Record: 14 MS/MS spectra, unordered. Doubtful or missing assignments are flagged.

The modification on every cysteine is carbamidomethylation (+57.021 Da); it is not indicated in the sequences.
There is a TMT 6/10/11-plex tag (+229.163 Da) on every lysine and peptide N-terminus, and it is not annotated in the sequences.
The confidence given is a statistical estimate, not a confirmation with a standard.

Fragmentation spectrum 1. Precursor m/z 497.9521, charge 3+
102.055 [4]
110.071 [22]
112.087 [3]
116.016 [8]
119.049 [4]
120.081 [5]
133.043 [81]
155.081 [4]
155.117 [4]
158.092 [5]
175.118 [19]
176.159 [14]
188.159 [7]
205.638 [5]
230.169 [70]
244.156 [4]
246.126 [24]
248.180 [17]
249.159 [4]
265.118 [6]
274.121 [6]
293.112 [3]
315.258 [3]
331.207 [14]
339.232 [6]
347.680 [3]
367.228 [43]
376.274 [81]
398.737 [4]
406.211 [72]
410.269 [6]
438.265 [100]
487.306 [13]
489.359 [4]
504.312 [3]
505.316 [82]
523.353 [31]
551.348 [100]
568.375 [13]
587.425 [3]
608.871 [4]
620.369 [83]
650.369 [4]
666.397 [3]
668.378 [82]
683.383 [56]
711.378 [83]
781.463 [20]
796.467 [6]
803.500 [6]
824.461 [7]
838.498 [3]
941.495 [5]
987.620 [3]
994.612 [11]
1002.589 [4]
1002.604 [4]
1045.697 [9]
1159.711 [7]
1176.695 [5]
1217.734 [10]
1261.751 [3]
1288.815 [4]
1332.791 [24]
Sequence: HALCIYEK
Match confidence: firm, 99%
PTMs: only the fixed ones; Error: +1.6 ppm; Residues the ladder does not order: none
Identified fragments:
376.27,y1 +K
505.32,y2 +E
668.38,y3 +Y
781.46,y4 +I
941.50,y5 +C
367.23,b1 +H
438.27,b2 +A
551.35,b3 +L
711.38,b4 +C
824.46,b5 +I
487.31,y2-H2O
244.16,y2-H2O++
650.37,y3-H2O
339.23,a1
410.27,a2
523.35,a3
683.38,a4
796.47,a5
246.13,int. LC-CO
265.12,int. YE-CO
274.12,int. LC
293.11,int. YE
102.06,Imm-E
110.07,Imm-H
133.04,Imm-C(cam)
230.17,intact tag

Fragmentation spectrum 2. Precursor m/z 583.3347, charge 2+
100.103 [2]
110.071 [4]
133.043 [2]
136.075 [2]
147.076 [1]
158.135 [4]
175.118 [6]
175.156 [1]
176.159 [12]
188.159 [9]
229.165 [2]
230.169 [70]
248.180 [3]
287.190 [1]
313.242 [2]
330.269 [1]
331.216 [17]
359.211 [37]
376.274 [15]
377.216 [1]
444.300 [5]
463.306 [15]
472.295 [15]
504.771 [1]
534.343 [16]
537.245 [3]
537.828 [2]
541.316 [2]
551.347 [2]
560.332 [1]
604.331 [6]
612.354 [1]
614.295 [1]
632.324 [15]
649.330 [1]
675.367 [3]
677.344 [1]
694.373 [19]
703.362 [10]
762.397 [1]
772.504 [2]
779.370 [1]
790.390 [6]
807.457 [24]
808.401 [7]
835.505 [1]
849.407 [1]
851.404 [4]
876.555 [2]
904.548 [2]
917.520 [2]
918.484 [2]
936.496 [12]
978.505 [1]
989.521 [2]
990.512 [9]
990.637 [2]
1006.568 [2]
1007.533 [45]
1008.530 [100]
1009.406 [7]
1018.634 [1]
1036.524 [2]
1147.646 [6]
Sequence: unassigned

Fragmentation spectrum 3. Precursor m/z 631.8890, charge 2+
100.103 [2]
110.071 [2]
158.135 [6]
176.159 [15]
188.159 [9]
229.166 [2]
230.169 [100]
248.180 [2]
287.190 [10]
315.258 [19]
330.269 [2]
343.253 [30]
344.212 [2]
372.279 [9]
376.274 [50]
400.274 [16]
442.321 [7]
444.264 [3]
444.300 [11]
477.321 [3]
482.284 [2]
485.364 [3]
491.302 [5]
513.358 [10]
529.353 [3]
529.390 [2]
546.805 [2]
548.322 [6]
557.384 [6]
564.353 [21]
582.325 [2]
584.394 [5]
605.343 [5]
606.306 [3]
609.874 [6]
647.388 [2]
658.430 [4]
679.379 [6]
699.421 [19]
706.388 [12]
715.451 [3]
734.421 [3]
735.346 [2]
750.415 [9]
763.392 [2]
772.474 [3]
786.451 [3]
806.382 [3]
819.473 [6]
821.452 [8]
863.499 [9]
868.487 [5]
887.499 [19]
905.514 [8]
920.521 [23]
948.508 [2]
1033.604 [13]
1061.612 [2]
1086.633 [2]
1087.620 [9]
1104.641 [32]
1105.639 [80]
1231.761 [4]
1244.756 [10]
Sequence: ITITNDK
Match confidence: tentative, 50%
Other contenders: LVSSVGDK, speculative, 35%
Identified fragments for the first candidate:
376.27,y1 +K
491.30,y2 +D
605.34,y3 +N
706.39,y4 +T
819.47,y5 +I
920.52,y6 +T
343.25,b1 +I
444.30,b2 +T
557.38,b3 +I
658.43,b4 +T
772.47,b5 +N
887.50,b6 +D
315.26,a1
529.39,a3
230.17,intact tag

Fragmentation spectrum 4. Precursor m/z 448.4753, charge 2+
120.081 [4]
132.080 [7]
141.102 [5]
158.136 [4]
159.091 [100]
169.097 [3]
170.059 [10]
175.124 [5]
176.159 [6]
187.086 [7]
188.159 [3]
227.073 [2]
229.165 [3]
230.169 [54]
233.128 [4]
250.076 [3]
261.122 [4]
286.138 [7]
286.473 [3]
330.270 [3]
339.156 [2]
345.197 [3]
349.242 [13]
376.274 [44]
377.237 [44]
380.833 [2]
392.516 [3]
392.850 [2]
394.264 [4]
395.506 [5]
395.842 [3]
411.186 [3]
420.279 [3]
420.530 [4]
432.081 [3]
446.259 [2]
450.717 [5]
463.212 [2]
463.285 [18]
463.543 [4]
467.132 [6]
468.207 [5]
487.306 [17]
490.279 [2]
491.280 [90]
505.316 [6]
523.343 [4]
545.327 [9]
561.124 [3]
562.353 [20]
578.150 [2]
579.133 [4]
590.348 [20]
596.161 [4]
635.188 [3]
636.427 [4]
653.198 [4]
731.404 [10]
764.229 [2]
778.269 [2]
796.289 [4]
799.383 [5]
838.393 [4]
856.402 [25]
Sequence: no peptide assigned

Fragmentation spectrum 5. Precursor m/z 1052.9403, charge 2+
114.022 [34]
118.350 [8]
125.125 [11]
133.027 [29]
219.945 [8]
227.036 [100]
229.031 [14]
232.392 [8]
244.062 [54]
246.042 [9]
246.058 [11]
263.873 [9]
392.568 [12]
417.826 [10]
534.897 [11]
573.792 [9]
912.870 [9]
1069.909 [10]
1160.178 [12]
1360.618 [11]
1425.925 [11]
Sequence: unassigned

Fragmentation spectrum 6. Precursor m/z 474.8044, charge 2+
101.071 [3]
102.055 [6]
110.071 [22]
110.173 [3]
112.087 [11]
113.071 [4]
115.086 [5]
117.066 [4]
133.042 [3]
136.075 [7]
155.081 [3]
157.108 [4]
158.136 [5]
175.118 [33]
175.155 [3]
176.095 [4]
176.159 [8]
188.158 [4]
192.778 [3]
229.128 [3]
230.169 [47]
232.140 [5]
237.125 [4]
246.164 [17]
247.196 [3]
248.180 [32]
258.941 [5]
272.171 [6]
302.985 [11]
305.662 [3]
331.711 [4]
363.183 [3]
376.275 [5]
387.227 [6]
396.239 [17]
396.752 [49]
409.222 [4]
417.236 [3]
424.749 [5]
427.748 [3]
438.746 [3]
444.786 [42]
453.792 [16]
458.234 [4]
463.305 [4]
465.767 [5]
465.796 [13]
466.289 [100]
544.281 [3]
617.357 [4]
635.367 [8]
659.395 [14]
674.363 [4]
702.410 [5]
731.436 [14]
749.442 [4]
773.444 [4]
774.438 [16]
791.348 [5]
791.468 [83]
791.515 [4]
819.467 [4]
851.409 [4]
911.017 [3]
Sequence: unidentified

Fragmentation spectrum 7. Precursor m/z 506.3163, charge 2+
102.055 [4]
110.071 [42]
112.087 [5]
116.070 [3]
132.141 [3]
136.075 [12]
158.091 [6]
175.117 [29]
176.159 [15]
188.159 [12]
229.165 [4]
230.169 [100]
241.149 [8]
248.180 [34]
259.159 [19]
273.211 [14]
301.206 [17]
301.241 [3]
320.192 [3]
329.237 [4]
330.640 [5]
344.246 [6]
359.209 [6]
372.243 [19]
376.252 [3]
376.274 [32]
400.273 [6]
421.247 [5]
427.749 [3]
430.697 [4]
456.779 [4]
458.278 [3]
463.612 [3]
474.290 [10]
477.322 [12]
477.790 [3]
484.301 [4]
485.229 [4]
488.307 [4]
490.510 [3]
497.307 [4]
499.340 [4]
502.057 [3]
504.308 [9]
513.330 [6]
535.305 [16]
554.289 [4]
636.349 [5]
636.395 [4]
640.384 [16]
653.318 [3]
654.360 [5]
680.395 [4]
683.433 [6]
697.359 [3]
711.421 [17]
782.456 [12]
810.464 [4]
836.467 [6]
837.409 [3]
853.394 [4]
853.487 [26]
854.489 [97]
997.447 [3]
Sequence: unidentified

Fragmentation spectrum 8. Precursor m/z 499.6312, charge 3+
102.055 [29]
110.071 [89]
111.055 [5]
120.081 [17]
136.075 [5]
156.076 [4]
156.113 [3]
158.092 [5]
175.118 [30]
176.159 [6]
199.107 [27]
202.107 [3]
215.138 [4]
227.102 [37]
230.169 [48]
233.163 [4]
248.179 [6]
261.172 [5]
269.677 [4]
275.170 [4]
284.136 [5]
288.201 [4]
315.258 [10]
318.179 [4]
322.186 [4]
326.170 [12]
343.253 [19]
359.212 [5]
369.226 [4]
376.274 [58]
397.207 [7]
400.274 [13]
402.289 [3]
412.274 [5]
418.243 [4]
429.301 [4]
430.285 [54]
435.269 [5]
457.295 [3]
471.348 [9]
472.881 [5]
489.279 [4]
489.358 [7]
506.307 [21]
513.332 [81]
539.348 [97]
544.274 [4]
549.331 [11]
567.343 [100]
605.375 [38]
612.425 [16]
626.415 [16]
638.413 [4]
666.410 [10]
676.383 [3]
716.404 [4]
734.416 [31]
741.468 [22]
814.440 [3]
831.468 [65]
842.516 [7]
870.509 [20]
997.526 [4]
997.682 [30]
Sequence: LSHVPEVAFLR
Match confidence: firm, 99%
PTMs: only the fixed ones; Error: +0.3 ppm; Residues the ladder does not order: none
Identified fragments:
175.12,y1 +R
288.20,y2 +L
435.27,y3 +F
506.31,y4 +A
605.38,y5 +V
734.42,y6 +E
831.47,y7 +P
343.25,b1 +L
430.29,b2 +S
567.34,b3 +H
666.41,b4 +V
158.09,y1-NH3
418.24,y3-NH3
489.28,y4-NH3
716.40,y6-H2O
814.44,y7-NH3
412.27,b2-H2O
549.33,b3-H2O
275.17,b3-H2O++
315.26,a1
402.29,a2
539.35,a3
638.41,a4
199.11,int. PE-CO
227.10,int. PE
318.18,int. VAF
326.17,int. VPE
397.21,int. PEVA
544.27,int. PEVAF
102.06,Imm-E
110.07,Imm-H
120.08,Imm-F
230.17,intact tag

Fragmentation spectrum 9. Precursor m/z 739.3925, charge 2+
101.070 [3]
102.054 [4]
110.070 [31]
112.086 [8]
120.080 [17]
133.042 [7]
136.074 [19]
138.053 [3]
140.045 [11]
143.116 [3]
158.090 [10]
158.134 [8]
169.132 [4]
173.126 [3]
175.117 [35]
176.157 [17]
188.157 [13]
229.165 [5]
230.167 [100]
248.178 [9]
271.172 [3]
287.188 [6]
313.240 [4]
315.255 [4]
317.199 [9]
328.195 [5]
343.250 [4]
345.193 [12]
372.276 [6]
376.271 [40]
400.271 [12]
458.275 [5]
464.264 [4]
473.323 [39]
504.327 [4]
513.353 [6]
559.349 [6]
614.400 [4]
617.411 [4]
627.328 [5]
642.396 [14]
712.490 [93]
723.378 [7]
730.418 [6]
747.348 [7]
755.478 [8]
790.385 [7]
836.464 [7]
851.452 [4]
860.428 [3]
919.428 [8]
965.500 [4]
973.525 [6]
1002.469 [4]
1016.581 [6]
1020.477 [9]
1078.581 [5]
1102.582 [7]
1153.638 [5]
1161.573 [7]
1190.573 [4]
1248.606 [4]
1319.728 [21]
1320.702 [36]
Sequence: SFYYETLGLR
Match confidence: good, 95%
PTMs: only the fixed ones; Error: -7.5 ppm; Residues the ladder does not order: L7-G8
Identified fragments:
175.12,y1 +R
559.35,y5
851.45,y7 +YE
1161.57,y9 +FY
317.20,b1 +S
464.26,b2 +F
627.33,b3 +Y
790.39,b4 +Y
919.43,b5 +E
1020.48,b6 +T
1190.57,b8 +LG
158.09,y1-NH3
271.17,y2-NH3
328.20,y3-NH3
1002.47,b6-H2O
102.05,Imm-E
112.09,Imm-R-NH3
120.08,Imm-F
136.07,Imm-Y
230.17,intact tag

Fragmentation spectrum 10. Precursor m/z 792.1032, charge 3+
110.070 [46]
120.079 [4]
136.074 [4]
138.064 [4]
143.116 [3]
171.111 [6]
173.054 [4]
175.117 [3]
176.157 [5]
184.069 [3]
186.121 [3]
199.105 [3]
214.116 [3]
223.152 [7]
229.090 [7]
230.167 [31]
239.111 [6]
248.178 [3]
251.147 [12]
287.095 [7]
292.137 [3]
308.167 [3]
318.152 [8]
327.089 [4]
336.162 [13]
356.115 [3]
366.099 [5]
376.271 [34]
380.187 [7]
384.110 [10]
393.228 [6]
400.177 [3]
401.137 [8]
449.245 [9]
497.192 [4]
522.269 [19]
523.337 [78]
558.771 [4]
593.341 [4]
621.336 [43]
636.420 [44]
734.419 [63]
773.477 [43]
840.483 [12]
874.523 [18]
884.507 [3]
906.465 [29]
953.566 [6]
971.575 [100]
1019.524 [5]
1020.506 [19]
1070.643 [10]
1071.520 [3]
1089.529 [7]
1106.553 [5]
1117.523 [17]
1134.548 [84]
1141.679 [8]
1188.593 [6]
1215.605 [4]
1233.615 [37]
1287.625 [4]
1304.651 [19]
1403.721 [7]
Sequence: YEVIGDNNVAVPTHLFK
Match confidence: firm, 99%
PTMs: only the fixed ones; Error: -9.3 ppm; Residues the ladder does not order: G5-D6
Identified fragments:
376.27,y1 +K
523.34,y2 +F
636.42,y3 +L
773.48,y4 +H
874.52,y5 +T
971.58,y6 +P
1070.64,y7 +V
1141.68,y8 +A
393.23,b1 +Y
522.27,b2 +E
621.34,b3 +V
734.42,b4 +I
906.47,b6 +GD
1020.51,b7 +N
1134.55,b8 +N
1233.62,b9 +V
1304.65,b10 +A
1403.72,b11 +V
953.57,y6-H2O
1117.52,b8-NH3
1215.61,b9-H2O
1287.63,b10-NH3
593.34,a3
1106.55,a8
143.12,int. IG-CO
171.11,int. IG
173.05,int. GD
186.12,int. NV-CO
199.11,int. PT
214.12,int. NV
223.15,int. HL-CO
229.09,int. NN
239.11,int. TH
251.15,int. HL
287.10,int. GDN
318.15,int. PTH-H2O
336.16,int. PTH
400.18,int. IGDN
401.14,int. GDNN
449.25,int. PTHL
110.07,Imm-H
120.08,Imm-F
136.07,Imm-Y
230.17,intact tag

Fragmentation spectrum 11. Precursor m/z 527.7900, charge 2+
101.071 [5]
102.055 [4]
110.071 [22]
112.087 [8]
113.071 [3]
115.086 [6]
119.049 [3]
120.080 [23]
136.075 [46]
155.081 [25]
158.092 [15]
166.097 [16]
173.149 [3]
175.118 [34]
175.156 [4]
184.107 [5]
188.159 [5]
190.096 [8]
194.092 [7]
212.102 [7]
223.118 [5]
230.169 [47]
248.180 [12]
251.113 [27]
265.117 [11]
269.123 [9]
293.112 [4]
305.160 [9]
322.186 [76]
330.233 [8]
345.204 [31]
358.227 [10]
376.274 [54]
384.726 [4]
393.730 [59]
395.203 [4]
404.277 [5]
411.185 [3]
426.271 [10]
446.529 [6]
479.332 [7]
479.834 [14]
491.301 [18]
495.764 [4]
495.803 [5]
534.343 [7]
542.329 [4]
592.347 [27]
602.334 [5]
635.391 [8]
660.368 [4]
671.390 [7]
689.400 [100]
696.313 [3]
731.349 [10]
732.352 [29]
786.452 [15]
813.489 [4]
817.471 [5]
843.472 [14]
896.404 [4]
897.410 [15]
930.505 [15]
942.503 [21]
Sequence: unassigned

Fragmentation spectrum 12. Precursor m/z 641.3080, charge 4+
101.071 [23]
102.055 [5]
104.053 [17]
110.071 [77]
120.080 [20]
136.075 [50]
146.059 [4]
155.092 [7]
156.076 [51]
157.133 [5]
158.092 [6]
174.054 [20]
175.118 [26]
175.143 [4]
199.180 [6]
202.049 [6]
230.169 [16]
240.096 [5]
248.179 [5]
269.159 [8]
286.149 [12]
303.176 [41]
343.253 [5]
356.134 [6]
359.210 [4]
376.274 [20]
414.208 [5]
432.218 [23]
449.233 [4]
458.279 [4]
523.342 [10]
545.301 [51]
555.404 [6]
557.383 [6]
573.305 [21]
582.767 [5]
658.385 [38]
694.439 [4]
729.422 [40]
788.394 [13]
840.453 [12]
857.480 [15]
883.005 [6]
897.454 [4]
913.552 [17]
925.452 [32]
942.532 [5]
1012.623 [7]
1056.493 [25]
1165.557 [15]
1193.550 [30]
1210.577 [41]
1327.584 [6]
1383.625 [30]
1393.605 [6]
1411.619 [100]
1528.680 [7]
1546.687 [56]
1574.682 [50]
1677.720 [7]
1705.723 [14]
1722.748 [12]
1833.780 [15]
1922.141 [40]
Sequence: EVDTNHM[Oxidation]HWYM[Oxidation]QALLEQR
Match confidence: fair, 65%
Other contenders: EVDTNHMHW[Oxidation]YM[Oxidation]QALLEQR, speculative, 30%
Identified fragments for the first candidate:
175.12,y1 +R
303.18,y2 +Q
432.22,y3 +E
545.30,y4 +L
658.39,y5 +L
729.42,y6 +A
857.48,y7 +Q
359.21,b1 +E
458.28,b2 +V
573.31,b3 +D
788.39,b5 +TN
925.45,b6 +H
1705.72,b11
1833.78,b12 +Q
158.09,y1-NH3
286.15,y2-NH3
414.21,y3-H2O
840.45,y7-NH3
897.45,a6
1677.72,a11
101.07,Imm-Q
102.06,Imm-E
104.05,Imm-M
110.07,Imm-H
136.08,Imm-Y
230.17,intact tag

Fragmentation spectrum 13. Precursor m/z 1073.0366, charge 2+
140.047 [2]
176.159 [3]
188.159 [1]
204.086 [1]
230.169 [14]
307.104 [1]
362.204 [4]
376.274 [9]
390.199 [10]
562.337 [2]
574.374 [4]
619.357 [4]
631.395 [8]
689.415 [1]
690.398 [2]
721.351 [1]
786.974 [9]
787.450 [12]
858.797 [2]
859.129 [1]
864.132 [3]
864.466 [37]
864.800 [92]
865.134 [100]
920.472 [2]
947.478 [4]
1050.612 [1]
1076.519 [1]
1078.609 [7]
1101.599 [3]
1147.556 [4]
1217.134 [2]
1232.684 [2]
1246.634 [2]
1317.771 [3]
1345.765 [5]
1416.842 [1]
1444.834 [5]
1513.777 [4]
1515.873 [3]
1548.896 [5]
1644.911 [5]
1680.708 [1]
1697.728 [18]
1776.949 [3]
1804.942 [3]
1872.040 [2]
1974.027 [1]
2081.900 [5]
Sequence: no peptide assigned

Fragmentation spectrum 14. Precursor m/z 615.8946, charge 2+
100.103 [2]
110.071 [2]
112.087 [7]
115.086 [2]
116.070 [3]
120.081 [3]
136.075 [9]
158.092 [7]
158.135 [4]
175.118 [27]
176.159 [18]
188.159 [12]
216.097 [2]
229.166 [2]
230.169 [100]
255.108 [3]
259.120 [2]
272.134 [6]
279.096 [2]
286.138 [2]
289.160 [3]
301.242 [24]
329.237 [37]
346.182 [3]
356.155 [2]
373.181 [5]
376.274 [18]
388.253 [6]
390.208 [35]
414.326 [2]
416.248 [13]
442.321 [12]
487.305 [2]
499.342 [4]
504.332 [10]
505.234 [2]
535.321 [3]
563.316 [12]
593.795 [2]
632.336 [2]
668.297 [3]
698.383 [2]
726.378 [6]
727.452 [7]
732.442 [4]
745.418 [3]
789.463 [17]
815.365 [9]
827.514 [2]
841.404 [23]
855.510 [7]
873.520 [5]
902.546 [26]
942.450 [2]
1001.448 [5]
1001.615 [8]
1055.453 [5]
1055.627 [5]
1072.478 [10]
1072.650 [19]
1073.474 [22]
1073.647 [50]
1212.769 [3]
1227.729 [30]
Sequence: VLGDLQK
Match confidence: tentative, 60%
Identified fragments:
376.27,y1 +K
504.33,y2 +Q
732.44,y4 +DL
789.46,y5 +G
902.55,y6 +L
329.24,b1 +V
442.32,b2 +L
499.34,b3 +G
727.45,b5 +DL
855.51,b6 +Q
487.31,y2-NH3
301.24,a1
414.33,a2
827.51,a6
286.14,int. LGD
230.17,intact tag

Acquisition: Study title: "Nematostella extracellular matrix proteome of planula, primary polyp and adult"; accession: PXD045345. The specimen is from Nematostella vectensis. Mesoglea decellularized with N-lauryl-sarcosinate and water washes; proteins solubilized in 1 M DTT at 90 °C, TCA precipitated, SP3 trypsin digestion, TMT10plex labelling pooled as TMT9plex, offline high pH RP fractionation, LC-MS/MS on Q Exactive. Protease used: trypsin. Instrument: Q Exactive.